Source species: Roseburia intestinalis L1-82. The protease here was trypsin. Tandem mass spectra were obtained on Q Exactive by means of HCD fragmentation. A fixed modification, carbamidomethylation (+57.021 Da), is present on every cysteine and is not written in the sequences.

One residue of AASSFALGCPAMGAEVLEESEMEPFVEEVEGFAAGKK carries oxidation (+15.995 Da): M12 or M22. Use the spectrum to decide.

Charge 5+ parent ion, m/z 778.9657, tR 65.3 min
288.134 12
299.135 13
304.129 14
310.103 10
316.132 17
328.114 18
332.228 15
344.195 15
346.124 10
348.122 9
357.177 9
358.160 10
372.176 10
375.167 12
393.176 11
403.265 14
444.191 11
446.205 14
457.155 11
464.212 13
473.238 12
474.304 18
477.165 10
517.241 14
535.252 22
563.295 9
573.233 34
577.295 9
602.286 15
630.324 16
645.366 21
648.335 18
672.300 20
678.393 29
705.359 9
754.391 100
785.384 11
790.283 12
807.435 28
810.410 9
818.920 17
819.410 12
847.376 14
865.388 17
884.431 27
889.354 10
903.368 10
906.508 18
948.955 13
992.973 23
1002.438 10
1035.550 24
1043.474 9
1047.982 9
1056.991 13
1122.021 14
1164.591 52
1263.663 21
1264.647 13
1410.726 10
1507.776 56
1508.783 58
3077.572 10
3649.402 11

With the modification at M12, the peptide reads AASSFALGCPAM[Oxidation]GAEVLEESEMEPFVEEVEGFAAGKK. With the modification on M12 there is a fit to y16++ at 884.431, y17++ at 948.955 and y19++ at 1056.991; with it on M22 there is not.

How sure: 99%
Fragment ions: 299.135 (b4-H2O), 316.132 (int PAM[Oxidation]), 328.114 (int EES-H2O), 332.228 (y3), 344.195 (int PFV), 346.124 (int EES), 348.122 (int SEM), 357.177 (int GAEV), 358.160 (int VEE), 372.176 (int LEE), 393.176 (int ASSF), 403.265 (y4), 444.191 (int PAM[Oxidation]GA), 446.205 (b5-H2O), 464.212 (b5), 473.238 (int EPFV), 474.304 (y5), 477.165 (int ESEM), 517.241 (b6-H2O), 535.252 (b6), 573.233 (int PAM[Oxidation]GAE), 630.324 (b7-H2O), 648.335 (b7), 678.393 (y7), 705.359 (b8), 754.391 (y14++), 807.435 (y8), 810.410 (y15-NH3++), 818.920 (y15++), 847.376 (b9-H2O), 865.388 (b9), 884.431 (y16++), 906.508 (y9), 948.955 (y17++), 1035.550 (y10), 1047.982 (y19-H2O++), 1056.991 (y19++), 1164.591 (y11), 1263.663 (y12), 1410.726 (y13), 1507.776 (y14), 1508.783 (y14 isotope)